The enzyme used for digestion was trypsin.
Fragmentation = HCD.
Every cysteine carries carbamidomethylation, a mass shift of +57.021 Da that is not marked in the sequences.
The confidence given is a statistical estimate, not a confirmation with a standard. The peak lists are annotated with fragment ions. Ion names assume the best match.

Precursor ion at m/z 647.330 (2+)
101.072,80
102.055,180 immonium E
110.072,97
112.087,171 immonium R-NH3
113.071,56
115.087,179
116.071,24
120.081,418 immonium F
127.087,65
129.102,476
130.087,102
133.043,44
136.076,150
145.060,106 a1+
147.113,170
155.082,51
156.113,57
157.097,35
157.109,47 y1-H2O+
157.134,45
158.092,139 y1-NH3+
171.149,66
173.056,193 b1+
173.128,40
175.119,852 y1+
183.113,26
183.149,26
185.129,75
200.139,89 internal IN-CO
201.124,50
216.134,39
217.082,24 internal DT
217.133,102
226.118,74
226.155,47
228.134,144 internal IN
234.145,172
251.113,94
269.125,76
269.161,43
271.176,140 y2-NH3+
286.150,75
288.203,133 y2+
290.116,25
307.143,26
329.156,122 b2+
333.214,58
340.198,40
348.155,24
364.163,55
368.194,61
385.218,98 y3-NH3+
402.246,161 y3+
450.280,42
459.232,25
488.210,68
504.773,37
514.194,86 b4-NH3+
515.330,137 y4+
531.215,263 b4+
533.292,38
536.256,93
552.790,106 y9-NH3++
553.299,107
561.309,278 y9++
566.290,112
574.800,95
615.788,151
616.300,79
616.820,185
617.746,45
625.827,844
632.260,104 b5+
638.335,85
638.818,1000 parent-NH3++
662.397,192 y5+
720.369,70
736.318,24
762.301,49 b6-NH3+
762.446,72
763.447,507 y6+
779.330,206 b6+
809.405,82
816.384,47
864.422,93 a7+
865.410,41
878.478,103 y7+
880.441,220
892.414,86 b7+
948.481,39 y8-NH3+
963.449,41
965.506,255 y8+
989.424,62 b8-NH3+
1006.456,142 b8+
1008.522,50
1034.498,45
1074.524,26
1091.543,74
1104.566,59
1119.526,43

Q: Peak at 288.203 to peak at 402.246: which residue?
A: Observed difference: 114.043. Matching residue: asparagine (N). Residue mass: 114.043.

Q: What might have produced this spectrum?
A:
1. (+43.01)-ERSDTFINLR 0.99

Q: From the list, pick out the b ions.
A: b1, b2, b4, b5, b6, b7 and b8.

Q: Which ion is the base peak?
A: That's parent-NH3++ at m/z 638.818, in other words the whole peptide after loss of ammonia.